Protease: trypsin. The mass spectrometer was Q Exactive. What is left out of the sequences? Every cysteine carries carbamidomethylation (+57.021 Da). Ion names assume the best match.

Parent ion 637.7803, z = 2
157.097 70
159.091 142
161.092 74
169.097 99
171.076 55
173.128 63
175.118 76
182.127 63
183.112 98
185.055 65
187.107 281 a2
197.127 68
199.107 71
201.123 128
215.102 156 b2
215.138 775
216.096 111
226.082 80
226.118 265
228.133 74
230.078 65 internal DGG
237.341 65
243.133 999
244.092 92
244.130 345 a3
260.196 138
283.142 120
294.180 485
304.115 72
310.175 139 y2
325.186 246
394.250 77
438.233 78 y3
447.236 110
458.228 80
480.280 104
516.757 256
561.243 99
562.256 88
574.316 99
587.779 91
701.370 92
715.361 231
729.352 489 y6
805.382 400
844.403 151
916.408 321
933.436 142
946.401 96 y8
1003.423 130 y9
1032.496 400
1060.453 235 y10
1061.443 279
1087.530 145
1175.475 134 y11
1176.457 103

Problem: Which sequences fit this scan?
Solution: VDGGGCSGFQYK
Confidence: 90%
Other possibilities: none

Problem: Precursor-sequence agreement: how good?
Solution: The m/z calculates to 637.7771, so the error is +4.9 ppm.

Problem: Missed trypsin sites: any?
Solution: No site was missed.

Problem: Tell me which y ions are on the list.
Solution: y2, y3, y6, y8, y9, y10 and y11.